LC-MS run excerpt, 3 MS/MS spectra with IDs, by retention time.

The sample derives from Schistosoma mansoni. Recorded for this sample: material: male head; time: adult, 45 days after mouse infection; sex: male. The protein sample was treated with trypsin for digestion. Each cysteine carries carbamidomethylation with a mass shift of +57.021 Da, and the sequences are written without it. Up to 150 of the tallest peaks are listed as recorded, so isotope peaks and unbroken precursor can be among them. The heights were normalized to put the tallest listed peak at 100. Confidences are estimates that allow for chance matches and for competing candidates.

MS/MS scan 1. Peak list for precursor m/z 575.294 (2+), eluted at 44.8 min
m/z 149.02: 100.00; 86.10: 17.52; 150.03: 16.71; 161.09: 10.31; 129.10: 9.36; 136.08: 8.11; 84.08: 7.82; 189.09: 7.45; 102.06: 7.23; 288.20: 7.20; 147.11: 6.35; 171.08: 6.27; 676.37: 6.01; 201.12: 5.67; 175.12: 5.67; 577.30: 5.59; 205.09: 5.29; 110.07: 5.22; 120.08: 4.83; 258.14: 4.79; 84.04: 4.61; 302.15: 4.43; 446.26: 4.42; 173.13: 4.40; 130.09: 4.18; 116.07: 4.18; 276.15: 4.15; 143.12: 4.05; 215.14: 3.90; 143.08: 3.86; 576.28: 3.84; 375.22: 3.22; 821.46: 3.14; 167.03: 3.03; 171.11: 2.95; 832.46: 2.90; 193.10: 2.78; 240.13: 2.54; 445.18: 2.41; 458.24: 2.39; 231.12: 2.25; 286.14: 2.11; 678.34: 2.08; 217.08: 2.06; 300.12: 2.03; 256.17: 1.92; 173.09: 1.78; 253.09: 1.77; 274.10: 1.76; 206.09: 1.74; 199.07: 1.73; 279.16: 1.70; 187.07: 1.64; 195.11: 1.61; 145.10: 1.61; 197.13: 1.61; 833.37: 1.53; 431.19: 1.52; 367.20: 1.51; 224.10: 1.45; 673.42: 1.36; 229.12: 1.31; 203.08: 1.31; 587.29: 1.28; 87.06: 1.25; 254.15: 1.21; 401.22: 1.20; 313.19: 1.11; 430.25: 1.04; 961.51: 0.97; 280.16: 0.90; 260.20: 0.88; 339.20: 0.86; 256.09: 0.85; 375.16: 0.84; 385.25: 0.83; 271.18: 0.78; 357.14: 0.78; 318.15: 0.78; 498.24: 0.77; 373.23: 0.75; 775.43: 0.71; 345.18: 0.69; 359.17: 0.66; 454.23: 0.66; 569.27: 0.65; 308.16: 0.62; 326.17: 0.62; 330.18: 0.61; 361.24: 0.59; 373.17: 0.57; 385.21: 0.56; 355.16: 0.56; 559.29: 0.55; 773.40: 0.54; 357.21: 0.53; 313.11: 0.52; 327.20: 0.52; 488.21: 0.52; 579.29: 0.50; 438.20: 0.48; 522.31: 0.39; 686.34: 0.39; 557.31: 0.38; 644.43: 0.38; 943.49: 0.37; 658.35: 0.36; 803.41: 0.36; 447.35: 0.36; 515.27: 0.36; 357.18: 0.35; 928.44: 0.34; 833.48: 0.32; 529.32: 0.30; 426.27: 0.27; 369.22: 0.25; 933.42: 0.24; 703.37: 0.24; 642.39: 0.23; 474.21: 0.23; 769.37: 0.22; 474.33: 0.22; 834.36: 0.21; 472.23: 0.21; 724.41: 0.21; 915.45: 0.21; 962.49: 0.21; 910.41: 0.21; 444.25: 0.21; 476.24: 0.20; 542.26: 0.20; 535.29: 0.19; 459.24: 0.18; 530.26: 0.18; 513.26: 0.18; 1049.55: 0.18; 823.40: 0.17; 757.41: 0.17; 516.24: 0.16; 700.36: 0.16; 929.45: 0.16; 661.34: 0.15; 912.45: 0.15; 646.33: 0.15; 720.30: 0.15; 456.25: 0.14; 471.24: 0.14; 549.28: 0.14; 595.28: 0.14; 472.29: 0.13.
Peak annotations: 147.11 = y1 +K, 276.15 = y2 +E, 375.22 = y3 +V, 446.26 = y4 +A, 577.30 = y5 +M, 676.37 = y6 +V, 775.43 = y7 +V, 832.46 = y8 +G, 961.51 = y9 +E, 189.09 = b2 +TS, 474.21 = b5 +EGV, 129.10 = y1-H2O, 130.09 = y1-NH3, 258.14 = y2-H2O, 357.21 = y3-H2O, 559.29 = y5-H2O, 658.35 = y6-H2O, 943.49 = y9-H2O, 171.08 = b2-H2O, 300.12 = b3-H2O, 357.14 = b4-H2O, 161.09 = a2, 84.04 = immonium E-H2O, 84.08 = immonium K-NH3, 102.06 = immonium E
Call: TSEGVVMAVEK, probability 99%
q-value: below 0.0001
Residues the ladder does not order: T1-S2

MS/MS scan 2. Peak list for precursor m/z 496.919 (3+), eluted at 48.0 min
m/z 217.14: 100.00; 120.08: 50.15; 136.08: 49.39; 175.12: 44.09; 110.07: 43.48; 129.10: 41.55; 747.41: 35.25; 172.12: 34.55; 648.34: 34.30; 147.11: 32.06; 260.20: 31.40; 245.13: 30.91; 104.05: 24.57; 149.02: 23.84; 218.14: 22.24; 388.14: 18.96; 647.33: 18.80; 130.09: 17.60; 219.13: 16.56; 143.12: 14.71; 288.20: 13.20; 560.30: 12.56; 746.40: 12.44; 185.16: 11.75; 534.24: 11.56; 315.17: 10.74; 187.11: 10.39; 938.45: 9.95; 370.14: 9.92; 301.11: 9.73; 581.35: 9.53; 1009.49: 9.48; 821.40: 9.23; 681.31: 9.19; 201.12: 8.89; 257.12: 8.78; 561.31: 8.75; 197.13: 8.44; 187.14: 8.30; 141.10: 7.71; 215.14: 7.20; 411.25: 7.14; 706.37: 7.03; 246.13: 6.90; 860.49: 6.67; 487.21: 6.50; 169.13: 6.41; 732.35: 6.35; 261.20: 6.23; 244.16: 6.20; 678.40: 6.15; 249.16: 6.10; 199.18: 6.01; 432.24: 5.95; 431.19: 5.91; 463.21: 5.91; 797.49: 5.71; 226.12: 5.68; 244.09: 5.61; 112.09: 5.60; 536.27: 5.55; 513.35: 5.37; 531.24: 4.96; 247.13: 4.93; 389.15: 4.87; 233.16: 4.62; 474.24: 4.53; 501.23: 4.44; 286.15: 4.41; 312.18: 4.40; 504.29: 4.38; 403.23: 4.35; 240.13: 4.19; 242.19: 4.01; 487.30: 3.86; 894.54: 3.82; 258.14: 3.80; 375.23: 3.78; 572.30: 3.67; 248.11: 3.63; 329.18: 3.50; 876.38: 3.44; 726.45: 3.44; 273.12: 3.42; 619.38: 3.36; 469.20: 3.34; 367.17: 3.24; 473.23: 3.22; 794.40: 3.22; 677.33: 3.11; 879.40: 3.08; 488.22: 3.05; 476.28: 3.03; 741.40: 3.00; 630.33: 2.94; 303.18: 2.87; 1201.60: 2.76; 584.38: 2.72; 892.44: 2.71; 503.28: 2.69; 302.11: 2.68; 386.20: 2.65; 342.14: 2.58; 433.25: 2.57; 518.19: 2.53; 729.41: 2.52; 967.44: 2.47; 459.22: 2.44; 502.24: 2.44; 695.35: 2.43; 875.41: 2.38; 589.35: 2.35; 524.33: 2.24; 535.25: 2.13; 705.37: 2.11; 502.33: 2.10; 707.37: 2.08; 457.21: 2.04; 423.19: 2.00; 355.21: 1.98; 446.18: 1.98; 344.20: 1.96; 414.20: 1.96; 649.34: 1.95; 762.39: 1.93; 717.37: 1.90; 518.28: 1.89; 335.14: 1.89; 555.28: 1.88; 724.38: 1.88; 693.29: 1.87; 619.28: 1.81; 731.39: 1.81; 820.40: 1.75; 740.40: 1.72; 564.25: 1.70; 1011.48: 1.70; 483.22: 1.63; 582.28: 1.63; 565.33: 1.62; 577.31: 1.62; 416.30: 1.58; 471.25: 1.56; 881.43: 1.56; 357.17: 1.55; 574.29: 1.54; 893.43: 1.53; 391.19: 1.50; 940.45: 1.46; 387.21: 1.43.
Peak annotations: 175.12 = y1 +R, 303.18 = y2 +Q, 463.21 = y3 +C, 534.24 = y4 +A, 681.31 = y5 +F, 794.40 = y6 +I, 881.43 = y7 +S, 938.45 = y8 +G, 1009.49 = y9 +A, 459.22 = y13^3, 215.14 = b2 +IT, 695.35 = b8, 446.18 = y3-NH3, 197.13 = b2-H2O, 677.33 = b8-H2O, 187.14 = a2, 244.16 = a3, 240.13 = int GSI-H2O, 258.14 = int GSI, 329.18 = int AGSI, 367.17 = int TGAH, 110.07 = immonium H, 112.09 = immonium R-NH3, 120.08 = immonium F
Call: ITGAHAGSIFACQR, probability 99%
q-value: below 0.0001
Residues the ladder does not order: G3-H5
Further peaks fit a co-eluting peptide: MLVSGAGDIK, 2+, precursor 495.77. Ions: 147.11 = y1, 245.13 = b2, 260.20 = y2, 344.20 = b3, 432.24 = y4, 503.28 = y5, 560.30 = y6, 647.33 = y7, 746.40 = y8

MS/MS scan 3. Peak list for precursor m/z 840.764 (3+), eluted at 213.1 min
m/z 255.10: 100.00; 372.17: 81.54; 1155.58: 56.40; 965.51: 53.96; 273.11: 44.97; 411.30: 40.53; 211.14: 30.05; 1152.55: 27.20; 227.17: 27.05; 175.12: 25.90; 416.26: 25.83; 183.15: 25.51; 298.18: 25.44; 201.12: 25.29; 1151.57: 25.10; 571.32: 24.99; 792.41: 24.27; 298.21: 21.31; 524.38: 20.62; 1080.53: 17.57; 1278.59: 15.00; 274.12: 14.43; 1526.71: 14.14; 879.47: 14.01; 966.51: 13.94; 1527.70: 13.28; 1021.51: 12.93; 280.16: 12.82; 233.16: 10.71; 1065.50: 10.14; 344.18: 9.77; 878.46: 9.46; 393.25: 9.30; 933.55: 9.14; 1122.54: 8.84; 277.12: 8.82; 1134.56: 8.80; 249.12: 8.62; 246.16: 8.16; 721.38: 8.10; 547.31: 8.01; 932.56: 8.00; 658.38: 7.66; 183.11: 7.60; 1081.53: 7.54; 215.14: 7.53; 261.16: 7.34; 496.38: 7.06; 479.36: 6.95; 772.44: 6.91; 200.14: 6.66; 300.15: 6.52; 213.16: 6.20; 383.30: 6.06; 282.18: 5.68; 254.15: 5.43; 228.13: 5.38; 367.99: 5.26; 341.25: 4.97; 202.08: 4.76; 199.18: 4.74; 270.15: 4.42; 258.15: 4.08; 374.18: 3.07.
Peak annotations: 175.12 = y1 +R, 246.16 = y2 +A, 416.26 = y4 +GL, 658.38 = y6 +LE, 878.46 = y8 +GY, 965.51 = y9 +S, 1080.53 = y10 +D, 1151.57 = y11 +A, 1526.71 = y14 +NFN, 273.11 = b2 +(+42.01)-TE, 372.17 = b3 +V, 1134.56 = y11-NH3, 255.10 = b2-H2O, 344.18 = a3, 183.11 = int IS-H2O, 183.15 = int LP-CO, 201.12 = int IS, 211.14 = int LP, 213.16 = int VL, 280.16 = int PIS-H2O, 298.18 = int PIS, 300.15 = int LEG, 966.51 = y9 iso1, 1081.53 = y10 iso1, 1527.70 = y14 iso1
Call: (+42.01)-TEVLPISLVNFNADSGYLEGLAR, probability 90%
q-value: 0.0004
Residues the ladder does not order: T1-E2, L4-V9, N10-N12, G16-Y17, L18-E19, G20-L21